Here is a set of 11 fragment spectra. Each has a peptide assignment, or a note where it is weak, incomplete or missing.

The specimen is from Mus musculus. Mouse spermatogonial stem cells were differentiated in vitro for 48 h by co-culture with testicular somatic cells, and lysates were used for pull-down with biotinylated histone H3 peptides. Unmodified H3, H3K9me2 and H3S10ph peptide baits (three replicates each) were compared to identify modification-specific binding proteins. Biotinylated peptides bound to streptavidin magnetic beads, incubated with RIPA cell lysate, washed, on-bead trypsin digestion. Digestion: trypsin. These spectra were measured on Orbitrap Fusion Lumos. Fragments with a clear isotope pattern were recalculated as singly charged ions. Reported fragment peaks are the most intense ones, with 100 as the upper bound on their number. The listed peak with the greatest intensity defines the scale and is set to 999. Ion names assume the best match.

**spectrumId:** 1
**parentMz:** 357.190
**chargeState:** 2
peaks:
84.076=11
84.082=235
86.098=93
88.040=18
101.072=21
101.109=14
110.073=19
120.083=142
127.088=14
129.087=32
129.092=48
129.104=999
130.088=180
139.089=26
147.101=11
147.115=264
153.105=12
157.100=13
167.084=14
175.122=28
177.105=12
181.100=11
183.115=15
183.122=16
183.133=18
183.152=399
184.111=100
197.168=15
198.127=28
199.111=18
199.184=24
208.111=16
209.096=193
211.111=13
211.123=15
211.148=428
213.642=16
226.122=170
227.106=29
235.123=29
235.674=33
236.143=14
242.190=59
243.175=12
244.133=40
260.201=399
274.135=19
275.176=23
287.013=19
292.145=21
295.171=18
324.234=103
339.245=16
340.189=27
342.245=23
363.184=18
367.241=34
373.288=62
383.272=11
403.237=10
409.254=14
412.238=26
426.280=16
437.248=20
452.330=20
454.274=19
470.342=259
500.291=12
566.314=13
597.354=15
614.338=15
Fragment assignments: 147.12 y1; 84.08 imm(K-NH3); 130.09 y1-NH3; 120.08 imm(F); 412.24 y4; 275.18 y3; 110.07 imm(H); 101.11 imm(K); 566.31 y6; 177.11 a2
Possible peptides:
  FGPHAGK [about even, 40%]
Measured neutral mass: 712.365 Da

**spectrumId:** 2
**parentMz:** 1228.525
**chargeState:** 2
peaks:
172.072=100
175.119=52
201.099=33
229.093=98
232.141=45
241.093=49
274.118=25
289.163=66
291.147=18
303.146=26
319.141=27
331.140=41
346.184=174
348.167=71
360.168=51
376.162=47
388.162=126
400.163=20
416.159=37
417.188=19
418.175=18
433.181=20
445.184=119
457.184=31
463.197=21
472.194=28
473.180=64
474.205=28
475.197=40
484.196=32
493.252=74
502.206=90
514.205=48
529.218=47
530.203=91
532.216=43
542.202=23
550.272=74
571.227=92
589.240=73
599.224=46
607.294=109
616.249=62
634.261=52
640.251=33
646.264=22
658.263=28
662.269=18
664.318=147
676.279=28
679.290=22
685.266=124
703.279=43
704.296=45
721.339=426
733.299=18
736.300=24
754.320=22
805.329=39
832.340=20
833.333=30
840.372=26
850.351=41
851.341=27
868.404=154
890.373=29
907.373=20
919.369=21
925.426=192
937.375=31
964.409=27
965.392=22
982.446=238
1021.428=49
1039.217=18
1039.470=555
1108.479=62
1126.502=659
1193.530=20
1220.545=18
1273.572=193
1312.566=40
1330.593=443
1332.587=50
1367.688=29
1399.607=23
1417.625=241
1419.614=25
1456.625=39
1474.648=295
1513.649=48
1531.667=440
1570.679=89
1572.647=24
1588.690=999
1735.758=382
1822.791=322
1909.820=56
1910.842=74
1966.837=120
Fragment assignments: no ion series assigned
Possible peptides: not identified
Measured neutral mass: 2455.035 Da

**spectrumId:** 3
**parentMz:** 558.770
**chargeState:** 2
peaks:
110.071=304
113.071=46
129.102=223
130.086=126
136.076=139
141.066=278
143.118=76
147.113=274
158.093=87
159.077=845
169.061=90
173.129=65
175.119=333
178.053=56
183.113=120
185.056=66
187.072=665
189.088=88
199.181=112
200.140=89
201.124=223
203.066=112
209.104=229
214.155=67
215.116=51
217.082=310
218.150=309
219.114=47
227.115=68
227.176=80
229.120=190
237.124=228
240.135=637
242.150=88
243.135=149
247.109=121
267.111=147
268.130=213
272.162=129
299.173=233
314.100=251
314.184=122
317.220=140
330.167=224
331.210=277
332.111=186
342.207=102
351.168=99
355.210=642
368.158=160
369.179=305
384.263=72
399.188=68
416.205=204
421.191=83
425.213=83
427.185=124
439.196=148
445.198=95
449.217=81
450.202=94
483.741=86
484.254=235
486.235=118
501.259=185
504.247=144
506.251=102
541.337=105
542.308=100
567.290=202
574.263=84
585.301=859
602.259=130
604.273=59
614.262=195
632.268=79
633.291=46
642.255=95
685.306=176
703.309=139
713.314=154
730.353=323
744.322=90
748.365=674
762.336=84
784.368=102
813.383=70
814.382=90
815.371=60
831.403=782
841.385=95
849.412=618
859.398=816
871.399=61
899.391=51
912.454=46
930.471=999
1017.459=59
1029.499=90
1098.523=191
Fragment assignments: no ion series assigned
Possible peptides: no reliable match
Measured neutral mass: 1115.525 Da

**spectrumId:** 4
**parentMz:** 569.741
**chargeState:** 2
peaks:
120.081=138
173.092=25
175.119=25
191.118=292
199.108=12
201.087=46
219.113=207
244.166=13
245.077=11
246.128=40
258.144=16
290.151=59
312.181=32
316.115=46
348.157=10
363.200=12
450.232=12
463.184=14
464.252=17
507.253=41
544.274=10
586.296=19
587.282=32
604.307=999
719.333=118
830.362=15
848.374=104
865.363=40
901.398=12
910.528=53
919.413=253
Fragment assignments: 865.36 y7; 246.13 a2; 312.18 y2; 175.12 y1
Possible peptides:
  C(cam)LSGMYDHR [about even, 60%]
Measured neutral mass: 1137.467 Da

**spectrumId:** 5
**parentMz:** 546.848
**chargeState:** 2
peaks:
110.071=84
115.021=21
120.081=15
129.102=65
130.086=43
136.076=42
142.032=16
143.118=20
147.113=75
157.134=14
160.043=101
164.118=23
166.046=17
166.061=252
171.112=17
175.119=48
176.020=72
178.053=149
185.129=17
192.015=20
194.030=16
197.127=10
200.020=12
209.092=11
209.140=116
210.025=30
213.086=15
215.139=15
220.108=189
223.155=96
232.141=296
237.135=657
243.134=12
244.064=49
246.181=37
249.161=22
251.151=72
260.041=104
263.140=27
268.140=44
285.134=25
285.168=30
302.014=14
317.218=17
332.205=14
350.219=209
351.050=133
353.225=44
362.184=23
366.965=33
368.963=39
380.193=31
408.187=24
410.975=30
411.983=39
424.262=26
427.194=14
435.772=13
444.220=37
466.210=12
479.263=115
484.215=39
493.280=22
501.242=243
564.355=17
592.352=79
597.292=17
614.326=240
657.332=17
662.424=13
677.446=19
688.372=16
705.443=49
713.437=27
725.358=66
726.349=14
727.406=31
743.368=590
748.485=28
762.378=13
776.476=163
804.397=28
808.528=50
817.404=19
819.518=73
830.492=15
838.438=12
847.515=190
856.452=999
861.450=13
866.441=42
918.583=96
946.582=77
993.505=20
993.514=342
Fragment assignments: 847.52 b8; 776.48 b7; 918.58 a9; 592.35 b5; 946.58 b9; 147.11 y1; 819.52 a8; 129.10 y1-H2O; 808.53 y8; 705.44 b6; 353.23 b6++; 268.14 b2-NH3; 130.09 y1-NH3; 246.18 y2; 285.17 b2; 748.49 a7; 424.26 b8++; 677.45 a6; 317.22 y3; 830.49 b8-NH3
Possible peptides:
  QRPPLIAAVK [more likely than not, 80%]
Measured neutral mass: 1091.681 Da

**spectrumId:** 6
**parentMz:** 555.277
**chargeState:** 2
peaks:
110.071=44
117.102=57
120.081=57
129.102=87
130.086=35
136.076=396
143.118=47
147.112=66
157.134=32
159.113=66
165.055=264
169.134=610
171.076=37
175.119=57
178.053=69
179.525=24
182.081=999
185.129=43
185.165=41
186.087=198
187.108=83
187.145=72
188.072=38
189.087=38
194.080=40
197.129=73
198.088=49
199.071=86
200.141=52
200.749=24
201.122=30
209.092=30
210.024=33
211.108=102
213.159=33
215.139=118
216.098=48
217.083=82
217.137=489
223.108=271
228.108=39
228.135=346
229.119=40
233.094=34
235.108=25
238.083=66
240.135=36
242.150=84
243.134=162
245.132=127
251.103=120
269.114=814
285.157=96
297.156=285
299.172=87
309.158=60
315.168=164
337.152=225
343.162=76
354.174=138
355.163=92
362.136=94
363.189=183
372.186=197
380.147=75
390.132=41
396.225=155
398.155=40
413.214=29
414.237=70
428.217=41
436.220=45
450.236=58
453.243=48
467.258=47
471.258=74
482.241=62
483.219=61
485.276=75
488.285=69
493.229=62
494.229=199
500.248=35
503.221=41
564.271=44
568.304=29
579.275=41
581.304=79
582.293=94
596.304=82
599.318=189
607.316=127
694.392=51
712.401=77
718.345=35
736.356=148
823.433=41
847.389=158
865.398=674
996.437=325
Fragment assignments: 182.08 y1; 269.11 y2; 865.40 y8-NH3; 136.08 imm(Y); 228.14 b2; 297.16 b3-H2O; 186.09 internal GQ; 372.19 internal QSVG; 599.32 b6; 315.17 b3; 243.13 internal IE; 396.23 b4-H2O; 251.10 y2-H2O; 215.14 internal IE-CO; 211.11 b2-NH3; 285.16 internal VGQ; 582.29 b6-NH3; 299.17 internal GQI; 199.07 internal ES-H2O; 242.15 internal QI; 187.11 internal SV; 217.08 internal ES; 581.30 b6-H2O; 712.40 b7; 380.15 y3-H2O; 471.26 b5; 414.24 b4; 159.11 internal SV-CO; 493.23 y4-H2O; 200.14 a2; 694.39 b7-H2O; 198.09 internal QS-H2O; 453.24 b5-H2O; 216.10 internal QS; 428.22 internal GQIE; 823.43 b8-H2O; 398.16 y3; 189.09 internal ES-CO
Possible peptides:
  VQSVGQIESY [almost certain, 99%]
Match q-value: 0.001
Measured neutral mass: 1108.539 Da

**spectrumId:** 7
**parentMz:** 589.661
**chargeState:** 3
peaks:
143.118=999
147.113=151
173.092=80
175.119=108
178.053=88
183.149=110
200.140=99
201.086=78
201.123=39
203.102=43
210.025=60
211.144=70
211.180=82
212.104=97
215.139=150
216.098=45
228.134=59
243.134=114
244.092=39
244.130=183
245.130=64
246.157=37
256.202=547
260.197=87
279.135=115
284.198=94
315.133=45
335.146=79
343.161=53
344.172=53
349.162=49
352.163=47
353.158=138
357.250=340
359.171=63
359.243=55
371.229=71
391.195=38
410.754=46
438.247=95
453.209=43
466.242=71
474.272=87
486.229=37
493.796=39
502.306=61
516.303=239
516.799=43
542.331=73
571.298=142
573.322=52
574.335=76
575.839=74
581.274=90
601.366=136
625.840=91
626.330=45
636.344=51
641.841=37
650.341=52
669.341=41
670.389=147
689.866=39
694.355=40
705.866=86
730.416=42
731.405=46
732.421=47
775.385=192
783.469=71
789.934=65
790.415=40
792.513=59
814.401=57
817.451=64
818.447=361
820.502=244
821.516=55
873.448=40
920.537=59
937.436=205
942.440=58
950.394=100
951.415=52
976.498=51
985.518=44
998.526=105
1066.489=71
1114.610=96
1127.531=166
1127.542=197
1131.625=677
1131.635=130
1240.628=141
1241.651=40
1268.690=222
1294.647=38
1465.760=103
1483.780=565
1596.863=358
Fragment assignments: 143.12 a1; 1131.63 y10; 1483.78 y13; 256.20 a2; 1596.86 y14; 357.25 y3; 1268.69 y11; 147.11 y1; 670.39 y6; 353.16 internal SQH; 183.15 internal PI-CO; 1465.76 y13-H2O; 212.10 internal PN; 1114.61 y10-NH3; 284.20 b2; 260.20 y2; 705.87 b12++; 335.15 internal SQH-H2O; 542.33 y5; 783.47 y7; 466.24 internal LSQH; 371.23 b3; 211.14 internal PI; 789.93 y14-H2O++; 920.54 y8; 636.34 b5; 349.16 internal HPN; 216.10 internal SQ; 626.33 y11-NH3++; 790.42 y14-NH3++; 201.12 internal LS; 641.84 b11++
Possible peptides:
  (cam)-ILSQHPNHLQGQPIK [more likely than not, 80%]
Measured neutral mass: 1765.961 Da

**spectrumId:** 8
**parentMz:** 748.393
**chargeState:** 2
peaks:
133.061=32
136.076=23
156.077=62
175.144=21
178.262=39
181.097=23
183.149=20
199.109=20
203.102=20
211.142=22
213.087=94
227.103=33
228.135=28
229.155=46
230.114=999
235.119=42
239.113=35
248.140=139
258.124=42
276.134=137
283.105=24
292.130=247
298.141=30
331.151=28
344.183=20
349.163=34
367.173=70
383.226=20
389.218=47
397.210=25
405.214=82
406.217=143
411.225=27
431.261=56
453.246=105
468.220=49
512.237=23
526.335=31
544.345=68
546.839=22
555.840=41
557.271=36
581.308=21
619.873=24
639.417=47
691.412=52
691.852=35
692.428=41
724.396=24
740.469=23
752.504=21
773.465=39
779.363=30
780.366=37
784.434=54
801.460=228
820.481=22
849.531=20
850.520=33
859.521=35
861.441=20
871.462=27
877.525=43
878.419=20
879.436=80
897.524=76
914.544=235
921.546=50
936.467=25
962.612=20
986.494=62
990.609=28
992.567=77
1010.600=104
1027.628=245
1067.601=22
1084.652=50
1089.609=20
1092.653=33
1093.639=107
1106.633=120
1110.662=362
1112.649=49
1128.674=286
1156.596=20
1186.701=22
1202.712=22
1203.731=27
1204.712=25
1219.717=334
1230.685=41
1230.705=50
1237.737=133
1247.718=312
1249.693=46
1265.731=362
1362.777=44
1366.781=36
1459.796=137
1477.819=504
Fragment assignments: 453.25 y4; 986.49 y9; 156.08 y1; 691.85 y13++; 871.46 y8; 411.23 b4; 724.40 y7; 211.14 b2; 183.15 a2; 1156.60 y11; 383.23 a4
Possible peptides:
  LPEAVDFGTLPSLH [more likely than not, 75%]
Measured neutral mass: 1494.771 Da

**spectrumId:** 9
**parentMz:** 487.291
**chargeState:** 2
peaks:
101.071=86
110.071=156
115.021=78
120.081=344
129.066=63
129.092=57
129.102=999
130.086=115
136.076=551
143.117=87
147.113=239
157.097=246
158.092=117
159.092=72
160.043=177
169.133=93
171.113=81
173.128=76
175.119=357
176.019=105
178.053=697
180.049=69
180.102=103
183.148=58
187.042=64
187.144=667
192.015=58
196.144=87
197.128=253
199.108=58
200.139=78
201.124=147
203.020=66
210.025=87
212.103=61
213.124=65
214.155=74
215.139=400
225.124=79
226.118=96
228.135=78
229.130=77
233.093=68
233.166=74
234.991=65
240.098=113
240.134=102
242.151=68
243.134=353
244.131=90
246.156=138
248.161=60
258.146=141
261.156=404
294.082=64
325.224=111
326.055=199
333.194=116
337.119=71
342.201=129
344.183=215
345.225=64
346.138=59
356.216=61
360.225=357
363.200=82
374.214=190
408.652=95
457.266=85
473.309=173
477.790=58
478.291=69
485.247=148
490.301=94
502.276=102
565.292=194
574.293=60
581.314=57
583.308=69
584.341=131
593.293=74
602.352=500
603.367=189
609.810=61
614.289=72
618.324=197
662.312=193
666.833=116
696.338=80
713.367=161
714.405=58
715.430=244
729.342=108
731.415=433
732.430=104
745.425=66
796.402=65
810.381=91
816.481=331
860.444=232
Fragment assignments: 129.10 a2; 602.35 y5; 261.16 y2; 360.23 y3; 816.48 y7; 157.10 b2; 715.43 y6; 147.11 y1; 344.18 internal TIE; 473.31 y4; 258.15 b3; 584.34 y5-H2O; 342.20 internal EIV; 130.09 y1-NH3; 240.13 b3-H2O; 244.13 y2-NH3; 457.27 internal TIEI; 478.29 precursor-H2O++ M+1; 356.22 internal IEI; 477.79 precursor-H2O++
Possible peptides:
  GVTIEIVNK selected as M+1 [almost certain, 99%]
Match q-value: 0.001
Measured neutral mass: 972.567 Da (M+1 peak)

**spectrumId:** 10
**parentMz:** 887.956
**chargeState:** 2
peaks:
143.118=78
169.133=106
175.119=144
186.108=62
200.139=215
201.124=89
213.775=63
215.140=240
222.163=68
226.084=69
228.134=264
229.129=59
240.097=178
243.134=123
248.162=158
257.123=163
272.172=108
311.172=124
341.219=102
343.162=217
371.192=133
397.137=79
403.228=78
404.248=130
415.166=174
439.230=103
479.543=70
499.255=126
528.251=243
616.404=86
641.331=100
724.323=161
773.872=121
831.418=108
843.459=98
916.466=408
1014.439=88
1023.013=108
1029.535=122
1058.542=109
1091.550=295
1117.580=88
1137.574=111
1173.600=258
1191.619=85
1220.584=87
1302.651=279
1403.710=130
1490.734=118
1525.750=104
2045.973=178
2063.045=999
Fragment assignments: 916.47 y8; 1302.65 y12; 1173.60 y11; 175.12 y1; 1403.71 y13; 1029.54 y9; 1490.73 y14; 272.17 y2; 143.12 a2
Possible peptides:
  LGLSTEGSLSSNWGLPR selected as M+1 [highly likely, 90%]
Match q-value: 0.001
Measured neutral mass: 1773.897 Da (M+1 peak)

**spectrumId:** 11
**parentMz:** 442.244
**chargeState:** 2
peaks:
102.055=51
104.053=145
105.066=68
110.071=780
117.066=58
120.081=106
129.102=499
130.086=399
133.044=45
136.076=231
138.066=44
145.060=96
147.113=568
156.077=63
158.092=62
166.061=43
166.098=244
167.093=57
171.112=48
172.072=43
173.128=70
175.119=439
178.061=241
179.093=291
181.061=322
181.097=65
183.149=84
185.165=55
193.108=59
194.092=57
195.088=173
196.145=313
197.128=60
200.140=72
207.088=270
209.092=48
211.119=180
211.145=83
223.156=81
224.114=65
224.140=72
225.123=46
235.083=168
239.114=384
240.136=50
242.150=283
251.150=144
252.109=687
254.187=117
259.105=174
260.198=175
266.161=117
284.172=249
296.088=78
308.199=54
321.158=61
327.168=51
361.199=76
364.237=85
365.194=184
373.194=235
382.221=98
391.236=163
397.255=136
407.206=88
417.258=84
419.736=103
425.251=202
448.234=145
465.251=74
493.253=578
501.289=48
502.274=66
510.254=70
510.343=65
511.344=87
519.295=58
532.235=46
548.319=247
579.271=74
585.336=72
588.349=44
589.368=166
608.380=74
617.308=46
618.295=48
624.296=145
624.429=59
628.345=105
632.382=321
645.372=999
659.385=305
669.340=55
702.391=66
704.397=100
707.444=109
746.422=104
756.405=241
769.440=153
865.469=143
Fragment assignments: 110.07 imm(H); 252.11 b2; 493.25 b4; 147.11 y1; 129.10 y1-H2O; 130.09 y1-NH3; 632.38 y5; 365.19 b3; 260.20 y2; 391.24 y3; 769.44 y6; 104.05 imm(M); 624.30 b5; 510.25 internal HLQM; 502.27 y4-NH3; 224.11 a2; 519.30 y4; 501.29 y4-H2O
Possible peptides:
  (cam)-GHLQMLK [more likely than not, 80%]
  GH(cam)LQMLK [less likely, 10%]
Measured neutral mass: 882.473 Da